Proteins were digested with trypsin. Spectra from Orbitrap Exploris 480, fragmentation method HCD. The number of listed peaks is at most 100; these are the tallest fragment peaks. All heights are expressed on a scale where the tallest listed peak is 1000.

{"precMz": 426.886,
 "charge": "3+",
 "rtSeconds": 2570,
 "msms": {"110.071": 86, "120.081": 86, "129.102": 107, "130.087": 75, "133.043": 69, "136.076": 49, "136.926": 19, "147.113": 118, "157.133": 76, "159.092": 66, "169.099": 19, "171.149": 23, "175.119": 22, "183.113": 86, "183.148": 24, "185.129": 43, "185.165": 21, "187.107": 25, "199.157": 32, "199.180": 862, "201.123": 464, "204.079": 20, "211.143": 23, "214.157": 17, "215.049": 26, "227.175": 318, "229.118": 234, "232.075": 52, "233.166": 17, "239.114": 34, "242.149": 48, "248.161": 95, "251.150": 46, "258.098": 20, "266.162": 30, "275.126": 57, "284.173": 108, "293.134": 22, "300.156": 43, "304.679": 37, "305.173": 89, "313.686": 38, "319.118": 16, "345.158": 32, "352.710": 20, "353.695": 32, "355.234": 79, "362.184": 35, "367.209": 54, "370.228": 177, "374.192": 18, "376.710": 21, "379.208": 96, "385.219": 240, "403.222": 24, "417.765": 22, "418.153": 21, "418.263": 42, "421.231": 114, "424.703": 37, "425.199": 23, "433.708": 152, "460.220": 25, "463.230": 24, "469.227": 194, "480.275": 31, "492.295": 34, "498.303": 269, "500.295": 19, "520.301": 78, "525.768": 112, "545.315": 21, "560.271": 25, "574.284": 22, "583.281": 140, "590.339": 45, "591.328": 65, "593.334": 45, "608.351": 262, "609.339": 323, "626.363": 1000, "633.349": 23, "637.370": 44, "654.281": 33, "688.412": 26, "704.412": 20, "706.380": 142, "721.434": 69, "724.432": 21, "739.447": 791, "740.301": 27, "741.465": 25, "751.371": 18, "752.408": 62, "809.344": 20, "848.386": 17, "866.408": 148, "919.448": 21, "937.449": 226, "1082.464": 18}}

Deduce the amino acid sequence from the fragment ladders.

The precursor sits at m/z 426.886 with charge 3+, so the neutral mass is 1277.636 Da.

The y ions, taken from the C-terminus, build up from water plus a proton (19.018):
y1 147.113: +128.095 = K
y2 284.173: +137.060 = H
y3 421.231: +137.058 = H
y4 520.301: +99.070 = V
y5 706.380: +186.079 = W
y6 866.408: +160.028 = C(+57.02)
y7 937.449: +71.041 = A
From: last y ion; to: whole peptide (MH+); difference: 341.19 = unidentified residues

These singly charged ions give only part of the sequence: (341.19 Da)AC[Carbamidomethyl]WVHHK.

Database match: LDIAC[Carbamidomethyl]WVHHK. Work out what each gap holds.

LDI weighs 341.195, for the gap of 341.19.
Whole peptide: calculated 1277.634 Da, measured 1277.636.

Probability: 0.99
What each peak is: 110.071 is imm H, 129.102 is y1-H2O+, 130.087 is y1-NH3+, 133.043 is imm C(cam), 147.113 is y1+, 159.092 is imm W, 201.123 is a2+, 229.118 is b2+, 266.162 is y2-H2O+, 284.173 is y2+, 300.156 is internal DIA, 345.158 is internal IAC[Carbamidomethyl], 353.695 is y5++, 374.192 is internal VHH, 403.222 is y3-H2O+, 418.153 is internal AC[Carbamidomethyl]W, 421.231 is y3+, 425.199 is y6-NH3++, 433.708 is y6++, 469.227 is y7++, 520.301 is y4+, 525.768 is y8++, 560.271 is internal WVHH, 574.284 is y9-H2O++, 583.281 is y9++, 706.380 is y5+, 866.408 is y6+, 937.449 is y7+